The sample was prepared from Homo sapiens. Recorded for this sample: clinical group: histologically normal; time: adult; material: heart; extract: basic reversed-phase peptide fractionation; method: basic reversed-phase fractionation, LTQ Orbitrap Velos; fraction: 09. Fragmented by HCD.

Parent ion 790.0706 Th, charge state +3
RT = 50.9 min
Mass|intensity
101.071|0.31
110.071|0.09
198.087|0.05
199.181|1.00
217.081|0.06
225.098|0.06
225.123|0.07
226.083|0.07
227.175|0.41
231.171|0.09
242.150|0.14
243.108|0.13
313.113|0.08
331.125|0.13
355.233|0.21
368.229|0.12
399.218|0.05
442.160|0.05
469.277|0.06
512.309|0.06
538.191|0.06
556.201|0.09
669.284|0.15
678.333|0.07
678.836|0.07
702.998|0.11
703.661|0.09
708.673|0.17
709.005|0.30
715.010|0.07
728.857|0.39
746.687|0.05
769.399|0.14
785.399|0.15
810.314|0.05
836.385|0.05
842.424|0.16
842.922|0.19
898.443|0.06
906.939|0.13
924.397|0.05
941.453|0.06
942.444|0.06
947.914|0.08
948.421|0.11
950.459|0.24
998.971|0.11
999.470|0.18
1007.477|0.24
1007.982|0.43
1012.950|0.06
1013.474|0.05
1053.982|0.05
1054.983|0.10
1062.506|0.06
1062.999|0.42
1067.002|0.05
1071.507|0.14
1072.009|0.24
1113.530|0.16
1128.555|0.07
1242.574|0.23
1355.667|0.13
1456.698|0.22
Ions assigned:
* 231.171 = y2
* 368.229 = y3
* 769.399 = y6
* 898.443 = y7
* 1113.530 = y9
* 1242.574 = y10
* 1355.667 = y11
* 678.333 = y11(2+)
* 1456.698 = y12
* 728.857 = y12(2+)
* 785.399 = y13(2+)
* 842.424 = y14(2+)
* 906.939 = y15(2+)
* 1007.477 = y17(2+)
* 1071.507 = y18(2+)
* 227.175 = b2
* 355.233 = b3
* 469.277 = b4
* 950.459 = b16(2+)
* 998.971 = y17-NH3(2+)
* 1062.506 = y18-H2O(2+)
* 1062.999 = y18-NH3(2+)
* 941.453 = b16-H2O(2+)
* 199.181 = a2
* 217.081 = int(SE)
* 242.150 = int(LQ)
* 243.108 = int(QN)
* 313.113 = int(NSE-H2O)
* 331.125 = int(NSE)
* 101.071 = imm(Q)
* 110.071 = imm(H)
* 678.836 = y11(2+) iso1
* 842.922 = y14(2+) iso1
* 999.470 = y17-NH3(2+) iso1
* 1007.982 = y17(2+) iso1
* 1072.009 = y18(2+) iso1
Best candidate: LLQNSENITIENTEHYTHLV, 99%
PTMs: none
Matched intensity: 76%
Source protein: Titin (TTN, Q8WZ42)
Protein positions: 31595-31614
Species: Homo sapiens
Residues the ladder does not order: N12-T13, H15-Y16, L19-V20